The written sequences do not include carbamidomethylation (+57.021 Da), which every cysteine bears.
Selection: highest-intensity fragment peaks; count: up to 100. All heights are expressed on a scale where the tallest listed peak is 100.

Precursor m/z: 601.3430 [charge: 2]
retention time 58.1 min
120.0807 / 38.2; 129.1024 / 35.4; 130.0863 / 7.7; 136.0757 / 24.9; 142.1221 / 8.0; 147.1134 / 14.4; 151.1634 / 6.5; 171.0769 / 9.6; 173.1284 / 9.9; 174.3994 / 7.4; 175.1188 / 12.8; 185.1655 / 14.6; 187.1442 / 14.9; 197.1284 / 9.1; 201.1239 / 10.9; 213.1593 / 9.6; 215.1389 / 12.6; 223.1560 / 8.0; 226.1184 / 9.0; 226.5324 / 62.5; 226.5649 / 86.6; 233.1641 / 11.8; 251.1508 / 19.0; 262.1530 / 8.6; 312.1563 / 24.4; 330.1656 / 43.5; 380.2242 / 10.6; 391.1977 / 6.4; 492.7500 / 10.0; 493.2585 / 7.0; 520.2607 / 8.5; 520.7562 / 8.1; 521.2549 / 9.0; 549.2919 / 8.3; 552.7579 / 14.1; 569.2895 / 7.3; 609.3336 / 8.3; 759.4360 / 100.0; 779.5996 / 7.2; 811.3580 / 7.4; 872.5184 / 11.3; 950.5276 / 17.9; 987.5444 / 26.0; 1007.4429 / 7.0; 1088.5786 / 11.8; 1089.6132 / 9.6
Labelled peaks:
ion	m/z
y1	175.1188
y7	759.4360
y7²⁺	380.2242
y8	872.5184
y9	987.5444
b2	215.1389
b3	330.1656
b2-H2O	197.1284
b3-H2O	312.1563
a2	187.1442
Match: ITDLPLSSSLR, probability 0.99
Modified residues: none
Theoretical neutral mass: 1200.6714 Da
Error: +0.0 ppm
Explained intensity: 33%
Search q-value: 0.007

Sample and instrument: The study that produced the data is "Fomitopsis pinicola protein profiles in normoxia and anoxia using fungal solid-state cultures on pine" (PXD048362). The sample was obtained from Fomitopsis pinicola. Digestion protease: trypsin. Run on Orbitrap Exploris 480.